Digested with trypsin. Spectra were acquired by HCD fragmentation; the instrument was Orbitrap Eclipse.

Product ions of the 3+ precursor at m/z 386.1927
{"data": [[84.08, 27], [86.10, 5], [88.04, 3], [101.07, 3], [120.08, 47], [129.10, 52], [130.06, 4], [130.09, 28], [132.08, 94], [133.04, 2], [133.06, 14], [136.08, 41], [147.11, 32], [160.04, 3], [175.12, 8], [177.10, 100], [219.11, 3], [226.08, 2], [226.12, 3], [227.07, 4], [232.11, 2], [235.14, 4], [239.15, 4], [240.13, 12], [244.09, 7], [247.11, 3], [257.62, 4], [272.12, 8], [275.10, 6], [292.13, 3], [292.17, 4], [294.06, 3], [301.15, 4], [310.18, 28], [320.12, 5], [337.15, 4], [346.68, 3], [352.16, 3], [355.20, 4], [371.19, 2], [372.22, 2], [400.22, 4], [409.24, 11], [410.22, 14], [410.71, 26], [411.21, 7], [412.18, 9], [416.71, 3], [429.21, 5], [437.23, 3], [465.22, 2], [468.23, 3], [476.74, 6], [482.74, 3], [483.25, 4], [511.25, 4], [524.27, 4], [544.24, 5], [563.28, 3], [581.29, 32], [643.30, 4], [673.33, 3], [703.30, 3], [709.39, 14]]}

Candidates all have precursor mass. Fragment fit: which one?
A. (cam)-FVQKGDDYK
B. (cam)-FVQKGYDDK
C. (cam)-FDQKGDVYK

Candidate C: (cam)-FDQKGDVYK. Ion types: b and y; matched: 3 for A, 2 for B and 9 for C.

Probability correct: 85%
Matched peaks:
* 84.08 = K-NH3 immonium
* 88.04 = D immonium
* 101.07 = Q immonium
* 120.08 = F immonium
* 129.10 = y1-H2O
* 130.09 = y1-NH3
* 136.08 = Y immonium
* 147.11 = y1
* 177.10 = a1
* 244.09 = int DQ
* 272.12 = int GDV
* 292.13 = a2
* 292.17 = y2-H2O
* 301.15 = int KGD
* 310.18 = y2
* 320.12 = b2
* 346.68 = y6-NH3++
* 355.20 = y6++
* 400.22 = int KGDV
* 409.24 = y3
* 410.22 = y7-H2O++
* 410.71 = y7-NH3++
* 429.21 = int DQKG
* 468.23 = y8-NH3++
* 476.74 = y8++
* 524.27 = y4
* 563.28 = y5-H2O
* 581.29 = y5
* 709.39 = y6